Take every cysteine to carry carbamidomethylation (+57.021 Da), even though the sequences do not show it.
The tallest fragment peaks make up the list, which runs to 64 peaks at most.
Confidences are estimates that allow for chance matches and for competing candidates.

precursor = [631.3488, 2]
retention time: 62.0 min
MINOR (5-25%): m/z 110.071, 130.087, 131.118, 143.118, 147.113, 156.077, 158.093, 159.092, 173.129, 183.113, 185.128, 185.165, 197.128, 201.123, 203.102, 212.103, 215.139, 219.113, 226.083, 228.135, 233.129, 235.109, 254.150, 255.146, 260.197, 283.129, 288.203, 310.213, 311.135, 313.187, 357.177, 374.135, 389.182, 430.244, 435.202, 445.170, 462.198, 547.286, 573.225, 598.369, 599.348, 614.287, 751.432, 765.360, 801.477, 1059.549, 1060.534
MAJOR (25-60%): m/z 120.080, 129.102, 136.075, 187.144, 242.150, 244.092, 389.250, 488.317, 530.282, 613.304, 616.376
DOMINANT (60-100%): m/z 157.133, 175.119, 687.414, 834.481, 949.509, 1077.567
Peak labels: 175.12 [y1], 288.20 [y2], 389.25 [y3], 488.32 [y4], 616.38 [y5], 687.41 [y6], 834.48 [y7], 949.51 [y8], 1077.57 [y9], 185.13 [b2], 313.19 [b3], 158.09 [y1-17], 598.37 [y5-18], 599.35 [y5-17], 1059.55 [y9-18], 1060.53 [y9-17], 530.28 [y9-18(2+)], 157.13 [a2], 173.13 [internal-VT-28], 183.11 [internal-VT-18], 187.14 [internal-TL-28], 197.13 [internal-TL-18], 201.12 [internal-VT], 215.14 [internal-TL], 219.11 [internal-FA], 228.14 [internal-QV], 242.15 [internal-LQ], 244.09 [internal-QD], 357.18 [internal-LQD], 462.20 [internal-QDFA], 120.08 [imm. F]
First choice: ALQDFAQVTLR
ID confidence: secure, 99%
Formula: C56H92N16O17; Monoisotopic mass: 1260.6826 Da; Precursor mass error: +0.3 ppm; Explained intensity: 70%; Backbone bonds with an ion: 9 of 10; Source protein: Cytoplasmic FMR1-interacting protein 2 (CYFIP2, Q96F07); Location: 482-492; Protein's organism: Homo sapiens; Neutral mass: 1260.683 Da; Order not fixed by the main ion series: A1-L2

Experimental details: The sample derives from Homo sapiens. Sample details: clinical group: histologically normal; time: adult; material: B cells; extract: basic reversed-phase peptide fractionation; method: basic reversed-phase fractionation, LTQ Orbitrap Elite; fraction: 18. The data were collected using HCD fragmentation.